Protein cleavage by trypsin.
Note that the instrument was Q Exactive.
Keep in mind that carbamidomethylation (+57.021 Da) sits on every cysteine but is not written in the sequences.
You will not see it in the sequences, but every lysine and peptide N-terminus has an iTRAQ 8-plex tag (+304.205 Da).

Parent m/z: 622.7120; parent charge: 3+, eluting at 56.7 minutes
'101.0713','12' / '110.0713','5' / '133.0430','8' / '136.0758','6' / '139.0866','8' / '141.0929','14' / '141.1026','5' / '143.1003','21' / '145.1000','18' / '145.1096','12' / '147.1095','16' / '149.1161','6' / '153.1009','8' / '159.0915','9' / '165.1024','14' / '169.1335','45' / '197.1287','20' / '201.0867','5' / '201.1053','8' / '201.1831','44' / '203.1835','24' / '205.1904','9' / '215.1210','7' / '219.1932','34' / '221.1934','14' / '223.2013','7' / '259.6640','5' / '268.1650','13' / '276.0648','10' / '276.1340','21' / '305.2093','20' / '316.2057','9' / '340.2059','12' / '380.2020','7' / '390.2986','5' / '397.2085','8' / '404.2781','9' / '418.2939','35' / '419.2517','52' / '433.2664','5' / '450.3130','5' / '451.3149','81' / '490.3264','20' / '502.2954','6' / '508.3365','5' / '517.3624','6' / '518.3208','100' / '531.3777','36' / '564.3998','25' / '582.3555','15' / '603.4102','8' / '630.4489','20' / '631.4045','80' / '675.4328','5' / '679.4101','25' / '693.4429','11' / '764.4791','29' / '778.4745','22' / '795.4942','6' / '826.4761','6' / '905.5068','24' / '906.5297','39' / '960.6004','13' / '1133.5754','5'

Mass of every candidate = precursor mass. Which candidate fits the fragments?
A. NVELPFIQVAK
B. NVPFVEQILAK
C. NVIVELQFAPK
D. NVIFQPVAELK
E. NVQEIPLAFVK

D - NVIFQPVAELK.

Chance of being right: 99%
Annotation: 518.3208 [b2+], 451.3149 [y1+], 631.4045 [b3+], 419.2517 [b1+], 169.1335 [int PV-CO], 906.5297 [b5+], 764.4791 [y4+], 564.3998 [y2+], 778.4745 [b4+], 276.1340 [int FQ], 490.3264 [a2+], 197.1287 [int PV], 305.2093 [whole tag], 268.1650 [int PVA], 960.6004 [y6+], 101.0713 [immonium Q], 693.4429 [y3+], 603.4102 [a3+], 397.2085 [int PVAE], 675.4328 [y3-H2O+], 201.0867 [int AE]